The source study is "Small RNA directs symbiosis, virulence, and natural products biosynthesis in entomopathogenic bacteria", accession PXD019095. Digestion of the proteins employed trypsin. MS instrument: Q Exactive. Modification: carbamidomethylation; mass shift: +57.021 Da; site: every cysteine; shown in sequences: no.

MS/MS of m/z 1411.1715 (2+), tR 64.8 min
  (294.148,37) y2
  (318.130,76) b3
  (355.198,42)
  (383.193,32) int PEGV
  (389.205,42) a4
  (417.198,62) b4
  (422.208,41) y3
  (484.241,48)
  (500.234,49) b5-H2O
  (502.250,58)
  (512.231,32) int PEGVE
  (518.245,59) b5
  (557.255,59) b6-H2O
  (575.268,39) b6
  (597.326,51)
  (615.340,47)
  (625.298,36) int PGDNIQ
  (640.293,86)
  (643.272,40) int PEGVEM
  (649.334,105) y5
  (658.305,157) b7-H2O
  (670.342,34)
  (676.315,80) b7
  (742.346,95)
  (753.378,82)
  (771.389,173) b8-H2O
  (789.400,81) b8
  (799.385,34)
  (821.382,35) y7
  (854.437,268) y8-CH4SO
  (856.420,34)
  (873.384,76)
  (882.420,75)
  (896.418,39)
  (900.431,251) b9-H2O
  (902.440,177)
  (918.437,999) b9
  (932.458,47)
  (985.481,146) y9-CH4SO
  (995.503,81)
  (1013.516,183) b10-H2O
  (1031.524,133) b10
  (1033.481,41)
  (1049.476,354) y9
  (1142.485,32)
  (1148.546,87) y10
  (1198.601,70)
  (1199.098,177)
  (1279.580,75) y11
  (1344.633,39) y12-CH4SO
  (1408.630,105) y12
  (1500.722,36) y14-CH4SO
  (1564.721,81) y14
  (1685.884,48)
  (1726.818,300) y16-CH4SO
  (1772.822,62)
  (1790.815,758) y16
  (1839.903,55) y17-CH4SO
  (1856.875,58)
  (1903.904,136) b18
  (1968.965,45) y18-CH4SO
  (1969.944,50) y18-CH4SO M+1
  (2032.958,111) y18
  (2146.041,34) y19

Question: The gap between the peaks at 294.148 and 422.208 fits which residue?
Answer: Between the peaks lies a gap of 128.060, matching glutamine (Q), for which the residue mass is 128.059.

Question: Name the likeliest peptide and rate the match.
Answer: TTDVTGTIELPEGVEMVMPGDNIQM(+15.99)K, high

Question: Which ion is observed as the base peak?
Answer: The m/z 918.437 peak is b9, meaning the first 9 residues (TTDVTGTIE), charge 1+.

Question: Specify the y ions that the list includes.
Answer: y2, y3, y5, y7, y9, y10, y11, y12, y14, y16, y18 and y19.

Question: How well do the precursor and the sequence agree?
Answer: The calculated m/z is 1411.1688, so the error is +1.9 ppm.